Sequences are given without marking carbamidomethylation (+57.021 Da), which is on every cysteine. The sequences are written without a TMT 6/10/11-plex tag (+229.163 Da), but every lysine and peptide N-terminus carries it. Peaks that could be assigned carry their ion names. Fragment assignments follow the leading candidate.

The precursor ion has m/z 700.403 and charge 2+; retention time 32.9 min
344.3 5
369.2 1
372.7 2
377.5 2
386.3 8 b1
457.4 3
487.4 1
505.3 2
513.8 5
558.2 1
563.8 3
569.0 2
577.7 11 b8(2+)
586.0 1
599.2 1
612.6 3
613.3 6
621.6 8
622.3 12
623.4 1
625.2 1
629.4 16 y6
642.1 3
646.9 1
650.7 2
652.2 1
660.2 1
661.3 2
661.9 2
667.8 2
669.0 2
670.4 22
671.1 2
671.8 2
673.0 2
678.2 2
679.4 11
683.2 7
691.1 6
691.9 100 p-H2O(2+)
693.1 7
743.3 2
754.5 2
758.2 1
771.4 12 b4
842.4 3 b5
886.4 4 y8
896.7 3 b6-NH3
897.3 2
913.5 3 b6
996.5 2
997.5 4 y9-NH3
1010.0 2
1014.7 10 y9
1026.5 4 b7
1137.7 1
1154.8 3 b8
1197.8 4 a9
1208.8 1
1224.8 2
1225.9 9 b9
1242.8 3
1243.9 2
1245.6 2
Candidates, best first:
#1 RQQEAALQAR (high, 99%)
Formula: C55[13C]4H103N20[15N]O18 | Monoisotopic mass: 1398.7894 Da | Share of listed intensity explained: 55% | Backbone bonds with an ion: 8 of 9 | Protein match: CEP76/DRC7 peptidase-like domain-containing protein (PAPYR_9500, A0ABQ8UD07) | Protein positions: 166-175 | Organism: Paratrimastix pyriformis | Observed mass: 1398.791 Da | Residues the ladder does not order: Q3-E4

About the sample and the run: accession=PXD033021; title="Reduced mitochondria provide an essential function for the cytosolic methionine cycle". The analysed material came from Paratrimastix pyriformis. The sample: material: cells; tmt channels: differential centrifugation subcellular fractions (LOPIT). Protein digestion was performed with trypsin. The peptide ions were fragmented by CID; the mass spectrometer was Orbitrap Fusion. Fragment m/z values are accurate only to about 0.5.